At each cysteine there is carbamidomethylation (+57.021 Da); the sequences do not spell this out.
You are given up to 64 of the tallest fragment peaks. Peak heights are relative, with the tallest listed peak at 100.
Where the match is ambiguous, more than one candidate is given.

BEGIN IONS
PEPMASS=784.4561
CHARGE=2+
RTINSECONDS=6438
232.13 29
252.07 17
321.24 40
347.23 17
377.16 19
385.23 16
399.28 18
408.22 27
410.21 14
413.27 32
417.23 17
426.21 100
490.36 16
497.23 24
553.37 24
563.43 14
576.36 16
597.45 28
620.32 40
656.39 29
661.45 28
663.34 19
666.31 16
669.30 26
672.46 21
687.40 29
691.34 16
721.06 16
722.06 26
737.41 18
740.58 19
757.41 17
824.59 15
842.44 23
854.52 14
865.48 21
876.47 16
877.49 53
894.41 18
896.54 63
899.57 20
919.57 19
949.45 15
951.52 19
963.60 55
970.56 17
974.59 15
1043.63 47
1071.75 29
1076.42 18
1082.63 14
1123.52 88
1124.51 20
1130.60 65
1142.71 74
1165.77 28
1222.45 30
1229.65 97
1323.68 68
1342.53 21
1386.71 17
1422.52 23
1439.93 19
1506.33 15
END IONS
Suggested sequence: KPIVSFIGGATAPPGR
Est. probability: 99%
PTMs: none
Share of listed intensity explained: 43%
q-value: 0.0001
Stretches of unproven order: P2-I3, I7-G8, G15-R16
Matched peaks:
232.13 y2
321.24 b3-H2O
408.22 y4-H2O
426.21 y4
497.23 y5
620.32 b13++
669.30 y7
672.46 b6
757.41 a7
824.59 b8-H2O
842.44 b8
896.54 y10
899.57 b9
970.56 b10
1043.63 y11
1071.75 b11
1130.60 y12
1142.71 b12
1229.65 y13
1439.93 y15

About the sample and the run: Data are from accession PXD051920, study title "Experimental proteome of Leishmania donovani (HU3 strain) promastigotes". Organism(s): Leishmania donovani. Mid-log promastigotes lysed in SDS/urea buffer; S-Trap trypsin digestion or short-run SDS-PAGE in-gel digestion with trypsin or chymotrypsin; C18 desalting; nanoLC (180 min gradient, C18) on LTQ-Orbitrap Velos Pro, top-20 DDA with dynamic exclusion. Experimental condition: strain: HU3; material: promastigote cells; time: mid-logarithmic growth phase; medium: RPMI with 10% fetal bovine serum and hemin. Proteolysis was carried out with trypsin. Run on LTQ Orbitrap Velos. Fragment tolerance: 0.5 m/z.